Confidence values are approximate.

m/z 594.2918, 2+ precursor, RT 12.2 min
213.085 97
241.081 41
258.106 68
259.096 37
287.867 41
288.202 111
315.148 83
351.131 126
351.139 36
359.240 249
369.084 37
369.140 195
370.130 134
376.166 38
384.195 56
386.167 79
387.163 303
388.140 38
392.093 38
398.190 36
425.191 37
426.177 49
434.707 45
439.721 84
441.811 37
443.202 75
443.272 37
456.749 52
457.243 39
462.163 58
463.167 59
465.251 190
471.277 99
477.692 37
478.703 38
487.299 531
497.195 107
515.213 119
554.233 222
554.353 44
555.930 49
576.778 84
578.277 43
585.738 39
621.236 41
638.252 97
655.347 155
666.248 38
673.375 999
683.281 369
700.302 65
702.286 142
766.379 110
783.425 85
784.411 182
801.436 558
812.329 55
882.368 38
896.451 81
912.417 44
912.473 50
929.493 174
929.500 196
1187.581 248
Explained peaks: 288.202: y2 +IR | 359.240: y3 +A | 487.299: y4 +Q | 673.375: y5 +W | 801.436: y6 +Q | 929.493: y7 +Q | 465.251: y7++ | 259.096: b2 +EE | 515.213: b4 +QQ | 784.411: y6-NH3 | 912.473: y7-NH3 | 241.081: b2-H2O | 369.140: b3-H2O | 497.195: b4-H2O | 683.281: b5-H2O | 812.329: b6-NH3 | 882.368: b7-H2O | 1187.581: precursor | 258.106: int EQ | 386.167: int EQQ | 443.202: int QQW
Candidates, best first:
#1 EEQQWQAIR, near certain
Chemical formula: C51H78N16O17; Calculated monoisotopic mass: 1186.5731 Da; Mass error: -3.4 ppm; Bond coverage: 6 of 8

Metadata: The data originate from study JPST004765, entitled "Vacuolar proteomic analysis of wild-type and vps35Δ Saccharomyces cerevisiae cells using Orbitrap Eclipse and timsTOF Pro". The sample was obtained from Saccharomyces cerevisiae. Experimental condition: strain: BY4741; material: isolated vacuoles; genotype: wild type; time: stationary phase. Enzyme: trypsin.